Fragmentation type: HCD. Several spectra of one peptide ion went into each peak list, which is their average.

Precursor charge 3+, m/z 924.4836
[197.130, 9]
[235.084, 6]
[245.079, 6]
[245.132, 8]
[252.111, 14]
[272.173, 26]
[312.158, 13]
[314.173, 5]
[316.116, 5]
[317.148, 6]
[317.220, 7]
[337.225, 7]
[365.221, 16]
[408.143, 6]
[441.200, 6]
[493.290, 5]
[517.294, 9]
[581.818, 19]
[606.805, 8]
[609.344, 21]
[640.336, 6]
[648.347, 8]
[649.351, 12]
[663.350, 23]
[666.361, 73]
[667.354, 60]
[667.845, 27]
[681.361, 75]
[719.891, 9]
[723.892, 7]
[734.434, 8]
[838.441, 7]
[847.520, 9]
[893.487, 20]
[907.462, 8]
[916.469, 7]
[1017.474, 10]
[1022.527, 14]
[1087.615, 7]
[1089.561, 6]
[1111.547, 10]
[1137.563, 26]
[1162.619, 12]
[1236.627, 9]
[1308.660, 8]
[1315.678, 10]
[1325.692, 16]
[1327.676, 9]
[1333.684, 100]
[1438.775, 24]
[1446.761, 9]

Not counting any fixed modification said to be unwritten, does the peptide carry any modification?
None.

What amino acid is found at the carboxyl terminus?
Lysine, K.

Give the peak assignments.
317.22 y3, 666.36 y6, 893.49 y9, 1022.53 y10, 1137.56 y11, 1236.63 y12, 1333.68 y13, 1446.76 y14, 723.89 y14^2, 252.11 b2, 493.29 b4, 734.43 b6, 847.52 b7, 517.29 b9^2, 1162.62 b10, 581.82 b10^2, 1325.69 b11, 663.35 b11^2, 1438.78 b12, 719.89 b12^2, 648.35 y6-H2O, 1315.68 y13-H2O, 235.08 b2-NH3, 1308.66 b11-NH3, 197.13 internal PV, 245.08 internal DE, 312.16 internal PVD, 316.12 internal ADE, 408.14 internal DEY, 441.20 internal PVDE, 667.35 y6 M+1

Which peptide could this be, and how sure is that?
NHKLQILADEYLPVDEGGIPHDGLK [99%]